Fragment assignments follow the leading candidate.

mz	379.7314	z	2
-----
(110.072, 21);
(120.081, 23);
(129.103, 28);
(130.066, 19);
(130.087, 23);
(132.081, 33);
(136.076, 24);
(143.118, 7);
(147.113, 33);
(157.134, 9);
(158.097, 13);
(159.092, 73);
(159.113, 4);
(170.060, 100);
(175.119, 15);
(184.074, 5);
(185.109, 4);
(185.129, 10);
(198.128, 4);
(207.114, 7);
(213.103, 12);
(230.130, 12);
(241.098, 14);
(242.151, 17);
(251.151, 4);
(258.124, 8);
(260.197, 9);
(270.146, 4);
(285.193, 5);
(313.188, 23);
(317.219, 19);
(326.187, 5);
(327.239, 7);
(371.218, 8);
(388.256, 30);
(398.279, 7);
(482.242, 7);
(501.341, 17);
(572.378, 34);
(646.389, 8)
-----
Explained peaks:
  147.113 y(1)
  260.197 y(2)
  317.219 y(3)
  388.256 y(4)
  501.341 y(5)
  572.378 y(6)
  258.124 b(2)
  129.103 y(1)-H2O
  130.087 y(1)-NH3
  230.130 a(2)
  371.218 precursor-NH3++
  242.151 internal IAG
  313.188 internal AIAG
  159.092 immonium W
Best candidate: WAIAGIK
Match confidence: 0.99
Mods: none
Calculated mass: 757.4487 Da
Error: -0.5 ppm
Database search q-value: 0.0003
Source protein: ER membrane protein complex subunit 1 (NCU00614, Q7SI37)
Protein positions: 542-548

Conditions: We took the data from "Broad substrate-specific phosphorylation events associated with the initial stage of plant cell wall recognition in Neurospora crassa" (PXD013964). Derived from Neurospora crassa. Sample details: strain: FGSC 2489; genotype: wild type; medium: Vogel's salts, pre-grown on 2% sucrose; treatment: D-xylose; dose: 2 mM; time: 2 minute. Digested with trypsin. Analysis was carried out on Q Exactive.